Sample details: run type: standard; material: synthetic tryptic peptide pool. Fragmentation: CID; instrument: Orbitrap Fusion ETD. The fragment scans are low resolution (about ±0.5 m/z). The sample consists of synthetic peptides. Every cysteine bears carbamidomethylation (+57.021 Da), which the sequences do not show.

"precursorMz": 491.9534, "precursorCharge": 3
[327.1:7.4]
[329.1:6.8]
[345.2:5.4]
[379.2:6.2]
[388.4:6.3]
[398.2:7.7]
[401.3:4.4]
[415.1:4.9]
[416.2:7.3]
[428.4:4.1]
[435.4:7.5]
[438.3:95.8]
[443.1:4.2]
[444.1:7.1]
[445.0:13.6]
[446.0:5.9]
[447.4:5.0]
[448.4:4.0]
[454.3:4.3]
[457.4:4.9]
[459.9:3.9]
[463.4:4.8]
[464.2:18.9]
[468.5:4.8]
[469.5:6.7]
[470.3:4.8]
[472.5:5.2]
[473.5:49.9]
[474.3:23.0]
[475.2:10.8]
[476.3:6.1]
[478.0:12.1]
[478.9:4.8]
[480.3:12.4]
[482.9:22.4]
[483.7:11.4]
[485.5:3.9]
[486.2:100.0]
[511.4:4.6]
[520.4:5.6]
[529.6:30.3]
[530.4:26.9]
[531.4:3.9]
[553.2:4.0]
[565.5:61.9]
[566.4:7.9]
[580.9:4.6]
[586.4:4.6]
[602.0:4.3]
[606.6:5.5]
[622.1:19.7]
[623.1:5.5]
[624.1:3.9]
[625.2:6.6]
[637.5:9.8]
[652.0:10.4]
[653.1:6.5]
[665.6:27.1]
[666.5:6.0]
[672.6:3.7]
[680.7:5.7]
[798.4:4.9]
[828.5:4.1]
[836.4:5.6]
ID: SGSLALGLPHLPSPK
Reliability: very strong, 99%
Runners-up: none
PTMs: none | Molecular formula: C67H112N18O19 | Calculated mass: 1472.8351 Da | Explained intensity: 40% | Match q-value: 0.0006 | Observed mass: 1472.838 Da | Peptide ends: one end was not made by the enzyme
Peak labels:
345.2: b4
416.2: b5
428.4: y4
445.0: y8 2+
473.5: y9 2+
486.2: precursor-H2O 3+
529.6: y10 2+
565.5: y11 2+
586.4: b7
622.1: y12 2+
665.6: y13 2+